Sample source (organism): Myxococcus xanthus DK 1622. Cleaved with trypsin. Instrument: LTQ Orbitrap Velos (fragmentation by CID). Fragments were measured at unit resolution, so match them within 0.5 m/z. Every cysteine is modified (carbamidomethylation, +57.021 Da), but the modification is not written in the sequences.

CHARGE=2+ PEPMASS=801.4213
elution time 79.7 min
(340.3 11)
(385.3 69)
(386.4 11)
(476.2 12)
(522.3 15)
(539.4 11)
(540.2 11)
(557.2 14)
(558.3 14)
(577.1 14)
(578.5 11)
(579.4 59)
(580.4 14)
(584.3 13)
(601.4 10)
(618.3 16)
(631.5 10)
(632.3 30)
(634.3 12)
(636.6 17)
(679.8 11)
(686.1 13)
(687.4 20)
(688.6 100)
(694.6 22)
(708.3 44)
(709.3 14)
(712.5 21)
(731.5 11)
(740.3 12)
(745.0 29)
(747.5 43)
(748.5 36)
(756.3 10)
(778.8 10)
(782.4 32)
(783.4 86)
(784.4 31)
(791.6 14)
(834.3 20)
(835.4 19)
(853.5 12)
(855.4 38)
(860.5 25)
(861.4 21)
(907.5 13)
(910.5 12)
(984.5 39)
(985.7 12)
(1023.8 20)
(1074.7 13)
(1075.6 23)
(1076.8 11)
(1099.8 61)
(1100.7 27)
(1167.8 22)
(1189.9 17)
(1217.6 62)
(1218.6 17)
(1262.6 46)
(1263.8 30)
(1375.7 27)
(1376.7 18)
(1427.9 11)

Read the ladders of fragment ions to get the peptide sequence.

The neutral mass calculated from the precursor m/z 801.4213 and charge 2+ is 1600.828 Da.

Start at 19.018 (water plus a proton) and follow the y series from the C-terminus:
y? 385.3: +366.3 = a stretch of undetermined residues
y? 522.3: +137.0 = H
y? 579.4: +57.1 = G
y? 708.3: +128.9 = E
y? 855.4: +147.1 = F
y? 984.5: +129.1 = E
y? 1099.8: +115.3 = D
y? 1262.6: +162.8 = Y
y? 1375.7: +113.1 = L/I
Last y -> MH+ (whole peptide): 226.1 = a gap (could be E + P, or L/I + L/I, in either order)

b series (read from the N-terminus; start 1.007, a proton):
b? 340.3: +339.3 = a stretch of undetermined residues
b? 618.3: +278.0 = a gap (could be D + Y, or F + M, or M + M(+15.99), in either order)
b? 747.5: +129.2 = E
b? 1217.6: +470.1 = a stretch of undetermined residues
b? 1427.9: +210.3 = a gap (could be L/I + P, in either order)
MH+ minus water minus the last b ion: 155.9 = R

Result: [gap 226.1]LYDEFEGH[gap 210.3]R, incomplete where a mass is shown. L stands for leucine or isoleucine, which have the same mass.

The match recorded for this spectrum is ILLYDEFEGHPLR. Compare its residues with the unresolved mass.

Gap 226.1 -> IL (226.168)
Gap 210.3 -> PL (210.137)
The peptide's calculated mass is 1600.825 Da.

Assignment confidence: very strong, 99%
Interpreted peaks: 340.3 (b3), 385.3 (y3), 386.4 (y3 iso1), 522.3 (y4), 579.4 (y5), 580.4 (y5 iso1), 618.3 (b5), 688.6 (y11^2+), 708.3 (y6), 709.3 (y6 iso1), 745.0 (y12^2+), 747.5 (b6), 855.4 (y7), 984.5 (y8), 985.7 (y8 iso1), 1099.8 (y9), 1100.7 (y9 iso1), 1217.6 (b10), 1218.6 (b10 iso1), 1262.6 (y10), 1375.7 (y11), 1376.7 (y11 iso1), 1427.9 (b12)